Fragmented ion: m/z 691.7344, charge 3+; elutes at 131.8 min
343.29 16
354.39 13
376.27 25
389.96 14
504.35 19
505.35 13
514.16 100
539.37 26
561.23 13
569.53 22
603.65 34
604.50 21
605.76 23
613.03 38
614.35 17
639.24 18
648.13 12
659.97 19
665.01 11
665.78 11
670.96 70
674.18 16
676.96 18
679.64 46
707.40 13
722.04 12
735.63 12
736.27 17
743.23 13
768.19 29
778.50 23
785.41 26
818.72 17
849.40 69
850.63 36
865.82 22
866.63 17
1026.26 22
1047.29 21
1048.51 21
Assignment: [TMT6plex]-LPVPAAAPTPWETHK[TMT6plex]
Conf.: 0.99
Runners-up: nothing close
Mass error: -0.5 ppm | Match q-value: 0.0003 | Species: Homo sapiens | Measured neutral mass: 2072.181 Da
Labelled peaks:
| m/z | ion |
|---|---|
| 343.29 | b1 |
| 376.27 | y1 |
| 514.16 | y6^2 |
| 539.37 | b3 |
| 613.03 | y8^2 |
| 614.35 | y3 |
| 665.78 | b11^2 |
| 707.40 | b5 |
| 743.23 | y4 |
| 768.19 | y12^2 |
| 778.50 | b6 |
| 849.40 | b7 or b14^2 |
| 865.82 | y14^2 |
| 1026.26 | y6 |

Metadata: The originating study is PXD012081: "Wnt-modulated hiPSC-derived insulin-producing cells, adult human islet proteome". Origin (species): Homo sapiens. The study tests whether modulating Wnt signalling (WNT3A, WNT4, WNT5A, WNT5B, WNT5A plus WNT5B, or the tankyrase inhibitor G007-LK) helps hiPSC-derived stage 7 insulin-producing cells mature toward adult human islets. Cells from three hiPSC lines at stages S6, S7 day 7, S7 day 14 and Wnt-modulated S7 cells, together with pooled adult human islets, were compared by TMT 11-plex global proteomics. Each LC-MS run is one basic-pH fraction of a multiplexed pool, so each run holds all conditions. Sample conditions: run type: fraction series; material: hiPSC-derived pancreatic endocrine cells and adult pancreatic islets (mixed in TMT pool); extract: basic pH reversed-phase peptide fraction. The digesting enzyme was trypsin. Acquired on Orbitrap Fusion with CID. Expect fragment mass errors of up to 0.5 m/z.